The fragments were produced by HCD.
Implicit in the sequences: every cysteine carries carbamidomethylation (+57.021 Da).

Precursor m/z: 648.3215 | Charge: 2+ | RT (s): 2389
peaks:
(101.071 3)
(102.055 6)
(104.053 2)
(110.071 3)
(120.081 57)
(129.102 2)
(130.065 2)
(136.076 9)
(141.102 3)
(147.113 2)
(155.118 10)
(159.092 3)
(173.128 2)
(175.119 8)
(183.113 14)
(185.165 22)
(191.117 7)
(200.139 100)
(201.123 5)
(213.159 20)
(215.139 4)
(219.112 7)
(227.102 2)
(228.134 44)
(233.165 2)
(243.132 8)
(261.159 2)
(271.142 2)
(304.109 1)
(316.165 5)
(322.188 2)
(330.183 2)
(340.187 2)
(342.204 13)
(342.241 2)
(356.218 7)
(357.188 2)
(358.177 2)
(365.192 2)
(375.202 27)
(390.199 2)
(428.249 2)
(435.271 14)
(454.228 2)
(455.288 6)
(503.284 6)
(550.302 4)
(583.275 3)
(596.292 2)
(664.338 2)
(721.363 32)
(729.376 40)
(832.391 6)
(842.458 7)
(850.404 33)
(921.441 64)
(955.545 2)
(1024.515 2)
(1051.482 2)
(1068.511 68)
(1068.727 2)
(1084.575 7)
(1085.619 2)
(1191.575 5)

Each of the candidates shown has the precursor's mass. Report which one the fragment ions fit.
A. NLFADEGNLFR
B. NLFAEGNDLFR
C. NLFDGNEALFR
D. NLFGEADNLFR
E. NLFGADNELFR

B
Matched b and y fragment ions: 8 for A, 11 for B, 7 for C, 8 for D and 7 for E.

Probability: 99%
Matched peaks: 102.055 is Imm-E, 120.081 is Imm-F, 175.119 is y1, 191.117 is internal FA-CO, 200.139 is a2, 219.112 is internal FA, 228.134 is b2, 233.165 is internal LF-CO, 261.159 is internal LF, 322.188 is y2, 357.188 is b3-H2O, 358.177 is b3-NH3, 375.202 is b3, 435.271 is y3, 550.302 is y4, 664.338 is y5, 721.363 is y6, 832.391 is y7-H2O, 850.404 is y7, 921.441 is y8, 1051.482 is y9-NH3, 1068.511 is y9